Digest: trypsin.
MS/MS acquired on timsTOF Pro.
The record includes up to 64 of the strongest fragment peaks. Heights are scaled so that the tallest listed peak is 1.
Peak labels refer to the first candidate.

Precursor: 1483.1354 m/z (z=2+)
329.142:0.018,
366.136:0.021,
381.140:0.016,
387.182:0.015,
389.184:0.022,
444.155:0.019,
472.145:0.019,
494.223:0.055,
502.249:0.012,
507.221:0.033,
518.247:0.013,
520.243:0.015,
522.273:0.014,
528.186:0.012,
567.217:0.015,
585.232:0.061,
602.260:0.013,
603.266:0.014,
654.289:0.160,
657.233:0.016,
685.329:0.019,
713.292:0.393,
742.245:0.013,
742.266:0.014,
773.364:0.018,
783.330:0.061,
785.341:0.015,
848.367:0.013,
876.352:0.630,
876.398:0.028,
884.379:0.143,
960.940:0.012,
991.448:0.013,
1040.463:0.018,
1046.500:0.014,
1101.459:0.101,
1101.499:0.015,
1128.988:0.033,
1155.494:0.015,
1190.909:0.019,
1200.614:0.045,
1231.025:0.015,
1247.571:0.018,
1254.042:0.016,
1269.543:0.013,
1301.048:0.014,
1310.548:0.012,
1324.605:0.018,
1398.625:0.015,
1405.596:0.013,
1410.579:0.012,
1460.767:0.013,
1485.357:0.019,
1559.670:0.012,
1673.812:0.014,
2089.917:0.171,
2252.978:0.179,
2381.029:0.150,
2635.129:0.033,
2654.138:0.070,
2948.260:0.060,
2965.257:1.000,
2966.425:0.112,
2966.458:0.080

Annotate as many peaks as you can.
389.184 (internal QYP), 444.155 (a4), 472.145 (b4), 507.221 (y4), 567.217 (b5-H2O), 585.232 (b5), 654.289 (y5), 685.329 (internal PQPAQY), 713.292 (b6), 783.330 (y6), 876.352 (b7), 884.379 (y7), 1040.463 (y9), 1101.459 (b9), 1155.494 (y10), 1247.571 (y21²⁺), 1269.543 (b11), 1405.596 (y12), 2089.917 (y18), 2252.978 (y19), 2381.029 (y20), 2654.138 (y22), 2965.257 (prec)

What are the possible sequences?
1) (-17.03)-QAEC(+57.02)LQYPQPAQYSYDGVTEFC(+57.02)AEK: near certain

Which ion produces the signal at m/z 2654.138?
The peak at m/z 2654.138 comes from y22, that is, the last 22 residues (CLQYPQPAQYSYDGVTEFCAEK), charge 1+.

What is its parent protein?
Saxitoxin and tetrodotoxin-binding protein 2 (LOC106604696, A0A1S3RTD1, Salmo salar), residues 162 to 186; it is shared, with other genes numbering 1.

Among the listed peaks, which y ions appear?
y4, y5, y6, y7, y9, y10, y12, y18, y19, y20, y21 and y22.

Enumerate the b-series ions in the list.
b4, b5, b6, b7, b9 and b11.